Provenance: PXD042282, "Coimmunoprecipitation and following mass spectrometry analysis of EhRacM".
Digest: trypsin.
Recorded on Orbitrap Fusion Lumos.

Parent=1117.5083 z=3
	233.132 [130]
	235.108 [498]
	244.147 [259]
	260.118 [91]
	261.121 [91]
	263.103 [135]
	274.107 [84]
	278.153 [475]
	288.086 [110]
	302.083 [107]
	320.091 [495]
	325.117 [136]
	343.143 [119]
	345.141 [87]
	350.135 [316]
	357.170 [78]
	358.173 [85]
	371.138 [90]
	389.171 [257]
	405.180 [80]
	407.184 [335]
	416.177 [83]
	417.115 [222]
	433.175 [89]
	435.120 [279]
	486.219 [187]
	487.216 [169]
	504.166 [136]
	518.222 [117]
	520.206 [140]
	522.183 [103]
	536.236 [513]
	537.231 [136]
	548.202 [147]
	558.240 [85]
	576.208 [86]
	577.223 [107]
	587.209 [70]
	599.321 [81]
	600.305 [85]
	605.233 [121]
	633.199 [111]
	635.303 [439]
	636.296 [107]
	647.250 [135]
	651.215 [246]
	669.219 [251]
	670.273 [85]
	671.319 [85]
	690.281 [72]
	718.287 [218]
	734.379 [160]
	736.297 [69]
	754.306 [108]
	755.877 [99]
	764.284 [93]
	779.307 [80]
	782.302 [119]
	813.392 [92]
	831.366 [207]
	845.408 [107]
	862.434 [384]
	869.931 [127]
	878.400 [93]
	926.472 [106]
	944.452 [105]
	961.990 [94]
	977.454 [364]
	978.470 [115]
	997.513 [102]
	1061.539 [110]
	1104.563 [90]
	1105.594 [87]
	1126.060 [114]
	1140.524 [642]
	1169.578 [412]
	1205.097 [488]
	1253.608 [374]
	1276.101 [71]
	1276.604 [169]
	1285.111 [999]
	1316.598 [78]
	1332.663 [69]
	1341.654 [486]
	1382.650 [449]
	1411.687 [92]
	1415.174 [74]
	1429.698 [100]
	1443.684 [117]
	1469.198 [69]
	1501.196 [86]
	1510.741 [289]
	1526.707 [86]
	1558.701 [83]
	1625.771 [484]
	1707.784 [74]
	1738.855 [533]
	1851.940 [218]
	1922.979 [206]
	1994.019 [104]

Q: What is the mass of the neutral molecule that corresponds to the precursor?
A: A neutral mass of 3349.503 Da follows from (m/z − 1.00728) × 3.

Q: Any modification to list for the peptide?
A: Yes; deamidation on N4, oxidation on M6 and carbamidomethylation on C8.

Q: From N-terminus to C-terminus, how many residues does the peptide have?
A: Number of residues: 29.

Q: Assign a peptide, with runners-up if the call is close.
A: SFDN[Deamidated]GM[Oxidation]IC[Carbamidomethyl]ASEQAAIIDKEIYDQVVEEMK
How sure: 98%
Competing matches: none close

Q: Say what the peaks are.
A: 235.108 (b2); 263.103 (int. FD); 278.153 (y2); 320.091 (int. N[Deamidated]GM[Oxidation]); 345.141 (int. SEQ); 350.135 (b3); 416.177 (int. ASEQ); 433.175 (int. N[Deamidated]GM[Oxidation]I); 435.120 (int. DN[Deamidated]GM[Oxidation]); 522.183 (b5); 536.236 (y4); 635.303 (y5); 651.215 (b6-H2O); 669.219 (b6); 734.379 (y6); 754.306 (a7); 755.877 (y12++); 782.302 (b7); 813.392 (y13++); 845.408 (y7-NH3); 862.434 (y7); 869.931 (y14++); 926.472 (y15++); 961.990 (y16++); 977.454 (y8); 997.513 (y17++); 1061.539 (y18++); 1126.060 (y19++); 1140.524 (y9); 1169.578 (y20++); 1205.097 (y21++); 1253.608 (y10); 1276.101 (y22-H2O++); 1276.604 (y22-NH3++); 1285.111 (y22++); 1341.654 (y23++); 1382.650 (y11); 1411.687 (y25-CH4SO++); 1415.174 (y24++); 1443.684 (y25++); 1469.198 (y26-CH4SO++); 1501.196 (y26++); 1510.741 (y12); 1526.707 (y27-CH4SO++); 1558.701 (y27++); 1625.771 (y13); 1738.855 (y14); 1851.940 (y15); 1922.979 (y16); 1994.019 (y17)